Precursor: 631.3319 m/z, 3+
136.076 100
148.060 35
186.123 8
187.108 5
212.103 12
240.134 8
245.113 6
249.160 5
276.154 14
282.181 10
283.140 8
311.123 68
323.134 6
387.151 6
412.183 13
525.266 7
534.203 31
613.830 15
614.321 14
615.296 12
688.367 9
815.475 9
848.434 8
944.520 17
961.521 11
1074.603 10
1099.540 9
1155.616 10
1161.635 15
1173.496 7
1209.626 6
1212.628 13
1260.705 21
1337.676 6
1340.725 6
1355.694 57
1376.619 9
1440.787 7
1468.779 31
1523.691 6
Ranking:
  AGKP(ox)KFGIEPNAELIYE (prob. 0.65)
Peaks accounted for:
imm Y	136.076
y_2	311.123
b_13	1355.694
y_1	148.060
b_14	1468.779
b_9	944.520
b_12++	613.830
int(EPNA)	412.183
int(PN)	212.103
b_11	1155.616
b_8	815.475
int(P(ox)KFGIE)	688.367
int(GK)	186.123
int(PNA)	283.140
b_3-NH3	240.134
int(PNAEL)	525.266
a_14	1440.787
b_13-H2O	1337.676
b_12-NH3	1209.626

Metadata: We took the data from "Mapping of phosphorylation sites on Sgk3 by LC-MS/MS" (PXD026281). Sample organism: Homo sapiens. Enzymatic digestion was performed using Glu-C. The experiment used Q Exactive as its mass spectrometer. Fragment peaks have been charge-reduced to 1+ wherever their charge could be determined.